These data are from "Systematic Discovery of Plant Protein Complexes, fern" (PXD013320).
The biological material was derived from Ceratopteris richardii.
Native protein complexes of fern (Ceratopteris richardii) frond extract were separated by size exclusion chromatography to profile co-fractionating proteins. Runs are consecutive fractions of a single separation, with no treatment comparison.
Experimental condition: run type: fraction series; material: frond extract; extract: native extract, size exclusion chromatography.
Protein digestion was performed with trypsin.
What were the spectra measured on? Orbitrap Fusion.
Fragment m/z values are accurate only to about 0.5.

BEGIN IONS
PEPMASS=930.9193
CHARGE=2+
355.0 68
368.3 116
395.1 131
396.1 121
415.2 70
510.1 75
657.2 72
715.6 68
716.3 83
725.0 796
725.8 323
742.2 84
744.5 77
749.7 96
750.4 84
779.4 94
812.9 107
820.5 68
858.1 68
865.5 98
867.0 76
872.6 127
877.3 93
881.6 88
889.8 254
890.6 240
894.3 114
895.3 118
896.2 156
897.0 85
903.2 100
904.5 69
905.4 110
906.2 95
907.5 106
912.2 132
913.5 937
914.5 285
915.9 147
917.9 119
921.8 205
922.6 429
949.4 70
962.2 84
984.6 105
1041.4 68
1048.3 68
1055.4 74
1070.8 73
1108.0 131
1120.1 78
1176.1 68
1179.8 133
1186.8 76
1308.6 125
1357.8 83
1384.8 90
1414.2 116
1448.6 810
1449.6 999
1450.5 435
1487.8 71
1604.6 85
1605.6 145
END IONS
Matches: {"QQGVPTAETEYFM[+15.9949]TDK": "99%"}
Molecular formula: C80H121N19O30S | Mass error: -0.4 ppm | Intensity explained: 26% | Bonds covered: 6 of 15 | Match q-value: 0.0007 | Source protein: beta-aspartyl-peptidase (KP509_14G088400, A0A8T2TF51) | Residues: 132-147 | Taxon: Ceratopteris richardii | Observed mass: 1859.824 Da | Residues whose order the peaks leave open: G3-V4, P5-T9, F12-K16
Assignments:
395.1: b(4)-18
657.2: y(5)
725.0: y(12)^2
820.5: y(6)
867.0: y(15)^2
894.3: b(9)-18
895.3: b(9)-17
912.2: b(9)
921.8: p-18^2
949.4: y(7)
1041.4: b(10)
1186.8: b(11)-18
1448.6: y(12)
1604.6: y(14)